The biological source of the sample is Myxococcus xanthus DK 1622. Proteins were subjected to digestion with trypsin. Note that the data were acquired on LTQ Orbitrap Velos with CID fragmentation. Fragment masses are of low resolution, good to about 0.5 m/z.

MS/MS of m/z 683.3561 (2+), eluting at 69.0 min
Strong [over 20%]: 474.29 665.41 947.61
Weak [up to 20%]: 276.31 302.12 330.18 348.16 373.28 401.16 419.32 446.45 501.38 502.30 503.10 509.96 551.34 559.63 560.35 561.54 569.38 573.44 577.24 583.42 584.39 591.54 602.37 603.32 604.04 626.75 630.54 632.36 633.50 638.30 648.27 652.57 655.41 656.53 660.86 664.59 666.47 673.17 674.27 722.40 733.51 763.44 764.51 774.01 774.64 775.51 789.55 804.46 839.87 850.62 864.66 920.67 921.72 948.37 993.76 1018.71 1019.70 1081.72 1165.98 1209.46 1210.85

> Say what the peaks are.
276.31: y2, 330.18: b3-H2O, 348.16: b3, 401.16: b4-H2O, 419.32: b4, 446.45: y4, 474.29: y8++, 509.96: y9++, 583.42: y10++, 674.27: parent-H2O++, 789.55: b7-H2O, 850.62: y7, 920.67: b8, 947.61: y8, 1018.71: y9, 1019.70: y9 isotope

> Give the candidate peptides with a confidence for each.
EAFAPQYLAVEK (confidence 0.99)

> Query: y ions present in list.
y2, y4, y7, y8, y9 and y10.

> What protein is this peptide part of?
Beta-ketothiolase (bktB, Q1D003), residues 323 to 334.

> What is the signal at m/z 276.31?
The peak at m/z 276.31 is the ion y2, which here means the last 2 residues (EK), charge 1+.